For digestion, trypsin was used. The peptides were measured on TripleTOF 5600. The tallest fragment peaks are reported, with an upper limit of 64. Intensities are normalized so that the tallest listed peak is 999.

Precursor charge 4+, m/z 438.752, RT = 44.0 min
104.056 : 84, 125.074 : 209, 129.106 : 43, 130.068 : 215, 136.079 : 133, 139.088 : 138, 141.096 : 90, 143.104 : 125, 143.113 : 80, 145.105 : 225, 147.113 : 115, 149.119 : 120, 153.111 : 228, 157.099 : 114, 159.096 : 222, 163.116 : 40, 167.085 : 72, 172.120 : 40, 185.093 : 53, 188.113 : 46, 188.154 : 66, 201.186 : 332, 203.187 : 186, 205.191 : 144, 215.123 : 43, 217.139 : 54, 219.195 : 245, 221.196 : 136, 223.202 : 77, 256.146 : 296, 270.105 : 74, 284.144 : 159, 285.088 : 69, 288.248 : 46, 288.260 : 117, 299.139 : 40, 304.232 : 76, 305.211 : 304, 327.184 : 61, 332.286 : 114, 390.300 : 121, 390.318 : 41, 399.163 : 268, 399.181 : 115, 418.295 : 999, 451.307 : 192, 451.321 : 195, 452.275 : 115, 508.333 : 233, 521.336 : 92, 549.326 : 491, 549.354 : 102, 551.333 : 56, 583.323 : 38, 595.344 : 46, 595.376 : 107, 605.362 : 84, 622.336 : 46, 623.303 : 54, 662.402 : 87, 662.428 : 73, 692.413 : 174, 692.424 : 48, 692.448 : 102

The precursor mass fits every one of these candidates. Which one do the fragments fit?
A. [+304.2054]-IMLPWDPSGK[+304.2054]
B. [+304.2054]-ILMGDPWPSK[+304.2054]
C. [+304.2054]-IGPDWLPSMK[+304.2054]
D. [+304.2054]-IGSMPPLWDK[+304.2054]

Answer: A
How many b and y ions does each candidate match? 7 for A, 3 for B, 2 for C and 2 for D.

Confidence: 99%
Fragment ions:
305.211	tag ion
390.300	a1
399.163	int. PWD
418.295	b1
451.321	y1
508.333	y2
521.336	a2
549.326	b2
595.376	y3
662.428	b3
692.424	y4